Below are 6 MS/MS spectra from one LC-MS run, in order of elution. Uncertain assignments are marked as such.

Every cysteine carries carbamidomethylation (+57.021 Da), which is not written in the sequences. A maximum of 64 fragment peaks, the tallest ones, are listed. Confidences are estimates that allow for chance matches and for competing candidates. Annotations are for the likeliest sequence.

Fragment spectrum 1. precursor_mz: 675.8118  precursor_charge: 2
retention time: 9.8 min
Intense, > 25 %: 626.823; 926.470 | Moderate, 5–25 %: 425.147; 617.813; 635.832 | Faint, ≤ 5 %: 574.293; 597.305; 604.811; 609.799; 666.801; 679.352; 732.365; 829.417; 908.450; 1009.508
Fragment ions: y5 574.293 | y7 732.365 | y8 829.417 | y9 926.470 | y10-H3PO4 1009.508 | b7-H3PO4 679.352 | parent-H3PO4++ 626.823 | parent-H2O++ 666.801
Rank 1: SRT(+79.97)PPSAPSQSR (prob. 80%) or S(+79.97)RTPPSAPSQSR (prob. 10%)
Same sequence; the site is what is uncertain.
Taxon: Homo sapiens
Measured neutral mass: 1349.609 Da

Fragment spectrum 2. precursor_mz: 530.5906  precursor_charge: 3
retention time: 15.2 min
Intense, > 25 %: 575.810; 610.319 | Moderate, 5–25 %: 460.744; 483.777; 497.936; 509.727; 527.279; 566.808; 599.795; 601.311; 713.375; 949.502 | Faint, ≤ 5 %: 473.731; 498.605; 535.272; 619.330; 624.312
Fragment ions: y6 713.375 | y8++ 483.777 | y9++ 527.279 | y10++ 575.810 | y8-NH3 949.502 | y10-H2O++ 566.808 | y11-H3PO4++ 610.319 | parent-H3PO4+++ 497.936
Rank 1: GSKS(+79.97)PSPRPNMPVR (prob. 80%) or GS(+79.97)KSPSPRPNMPVR (prob. 5%)
Same sequence; the site is what is uncertain.
Taxon: Homo sapiens
Measured neutral mass: 1588.750 Da

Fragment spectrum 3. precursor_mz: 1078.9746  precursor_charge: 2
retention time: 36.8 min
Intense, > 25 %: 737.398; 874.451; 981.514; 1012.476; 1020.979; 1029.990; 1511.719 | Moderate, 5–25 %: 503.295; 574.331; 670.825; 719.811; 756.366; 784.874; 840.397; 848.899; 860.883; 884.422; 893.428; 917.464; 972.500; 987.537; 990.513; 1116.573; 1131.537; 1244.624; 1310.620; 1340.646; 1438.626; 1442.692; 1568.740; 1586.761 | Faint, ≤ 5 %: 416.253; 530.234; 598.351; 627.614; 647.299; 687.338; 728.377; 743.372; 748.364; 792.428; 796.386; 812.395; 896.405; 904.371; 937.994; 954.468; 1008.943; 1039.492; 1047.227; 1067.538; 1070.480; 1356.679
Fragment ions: y4 503.295 | y5 574.331 | y6 737.398 | y7 874.451 | y8 987.537 | y9 1116.573 | y10 1244.624 | y11++ 687.338 | b5 530.234 | y11-NH3 1356.679 | y12-H3PO4 1442.692 | y14-H3PO4 1586.761 | y16-H3PO4++ 893.428 | parent-H3PO4++ 1029.990 | parent-NH3++ 1070.480
Rank 1: SWAQGSS(+79.97)EQELHYASLQR (prob. 80%) or SWAQGS(+79.97)SEQELHYASLQR (prob. 15%)
Same sequence; the site is what is uncertain.
Taxon: Homo sapiens
Measured neutral mass: 2155.935 Da

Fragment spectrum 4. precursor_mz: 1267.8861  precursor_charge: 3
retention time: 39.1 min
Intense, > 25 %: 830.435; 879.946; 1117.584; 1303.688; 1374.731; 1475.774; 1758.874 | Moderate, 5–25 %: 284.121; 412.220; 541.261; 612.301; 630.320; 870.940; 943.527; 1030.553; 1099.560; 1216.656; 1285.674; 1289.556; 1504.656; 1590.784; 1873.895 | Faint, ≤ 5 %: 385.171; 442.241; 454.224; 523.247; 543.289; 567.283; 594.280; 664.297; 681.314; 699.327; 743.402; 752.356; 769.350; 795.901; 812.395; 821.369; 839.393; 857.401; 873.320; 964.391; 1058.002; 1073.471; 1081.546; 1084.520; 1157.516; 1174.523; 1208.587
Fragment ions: y4 442.241 | y5 543.289 | y6 630.320 | y7 743.402 | y8 830.435 | y9 943.527 | y10 1030.553 | y11 1117.584 | y12 1216.656 | y13 1303.688 | y14 1374.731 | y15 1475.774 | y16 1590.784 | y16++ 795.901 | y18 1758.874 | y18++ 879.946 | y19 1873.895 | b4 412.220 | b5 541.261 | b6 612.301 | b7 699.327 | b9 857.401 | b11 1073.471 | b12 1174.523 | b13 1289.556 | b15 1504.656 | y11-H2O 1099.560 | y13-H2O 1285.674 | y18-H2O++ 870.940 | b5-H2O 523.247 | b6-H2O 594.280 | b7-H2O 681.314 | b9-H2O 839.393 | internal-PADT 385.171
Rank 1: SPVQEASSATDTDTNS(+79.97)QEDPADTASVSSLSLSTGHTK (prob. 65%) or SPVQEASSATDTDT(+79.97)NSQEDPADTASVSSLSLSTGHTK (prob. 30%)
Same sequence; the site is what is uncertain.
Taxon: Homo sapiens
Measured neutral mass: 3800.636 Da

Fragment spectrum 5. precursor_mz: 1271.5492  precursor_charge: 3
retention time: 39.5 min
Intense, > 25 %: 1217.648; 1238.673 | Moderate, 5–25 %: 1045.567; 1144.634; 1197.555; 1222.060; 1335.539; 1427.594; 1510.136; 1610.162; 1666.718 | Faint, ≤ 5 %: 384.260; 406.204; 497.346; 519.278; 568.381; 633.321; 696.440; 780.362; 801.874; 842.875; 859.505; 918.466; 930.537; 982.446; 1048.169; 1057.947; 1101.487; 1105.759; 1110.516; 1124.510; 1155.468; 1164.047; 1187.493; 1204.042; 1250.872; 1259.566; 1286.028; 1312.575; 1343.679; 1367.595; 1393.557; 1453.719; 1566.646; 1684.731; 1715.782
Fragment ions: y5 519.278 | y6 633.321 | y7 780.362 | y9 982.446 | y11 1110.516 | y12 1197.555 | y13 1312.575 | y14 1427.594 | y16 1684.731 | y16++ 842.875 | y20++ 1057.947 | b4 384.260 | b5 497.346 | b6 568.381 | b7 696.440 | b8 859.505 | b9 930.537 | b10 1045.567 | b11 1144.634 | y16-H2O 1666.718 | y24-H3PO4++ 1286.028 | y25-H3PO4++ 1335.539 | b23-H3PO4++ 1259.566
Rank 1: KAALLAQYADVT(+79.97)DEEDEADEKDDSGATTM(+15.99)NIGSDK (prob. 99%)
Chemical formula: C152H243N40O70PS
Taxon: Homo sapiens
Measured neutral mass: 3811.626 Da

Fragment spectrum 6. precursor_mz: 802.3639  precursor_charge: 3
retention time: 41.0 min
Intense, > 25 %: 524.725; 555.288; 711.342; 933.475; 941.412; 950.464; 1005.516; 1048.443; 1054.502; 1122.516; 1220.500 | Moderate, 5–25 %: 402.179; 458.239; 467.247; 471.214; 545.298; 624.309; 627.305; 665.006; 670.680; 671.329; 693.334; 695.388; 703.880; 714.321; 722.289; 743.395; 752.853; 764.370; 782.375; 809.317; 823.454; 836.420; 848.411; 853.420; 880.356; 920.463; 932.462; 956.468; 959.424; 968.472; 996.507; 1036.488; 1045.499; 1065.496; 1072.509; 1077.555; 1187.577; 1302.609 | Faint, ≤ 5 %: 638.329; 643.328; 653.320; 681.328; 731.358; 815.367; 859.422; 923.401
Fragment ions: y4 458.239 | y5 555.288 | y6 722.289 | y7 809.317 | y8 880.356 | y10 1048.443 | y10++ 524.725 | y12 1220.500 | b3 402.179 | b6 714.321 | b7 815.367 | b9 959.424 | b10 1072.509 | y6-H3PO4 624.309 | y7-H3PO4 711.342 | y8-H3PO4 782.375 | y9-H3PO4 853.420 | y10-H3PO4 950.464 | y11-H3PO4 1065.496 | y12-H3PO4 1122.516 | b9-H2O 941.412 | b10-H2O 1054.502
Rank 1: LCQPQSTGSLLGDPAASS(+79.97)PPGER (prob. 98%)
Chemical formula: C96H158N29O39PS
Taxon: Homo sapiens
Measured neutral mass: 2404.070 Da

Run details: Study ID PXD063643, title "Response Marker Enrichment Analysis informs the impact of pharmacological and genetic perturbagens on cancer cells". Taxonomy: Homo sapiens. Sample conditions: strain: P31/FUJ; material: acute myeloid leukaemia cell line cells; health: acute myeloid leukaemia; treatment: cytarabine; dose: 2 µM; time: 6 h; extract: phosphopeptide enrichment (TiO2). Enzyme used for proteolysis: trypsin. Tandem mass spectra were obtained on Q Exactive.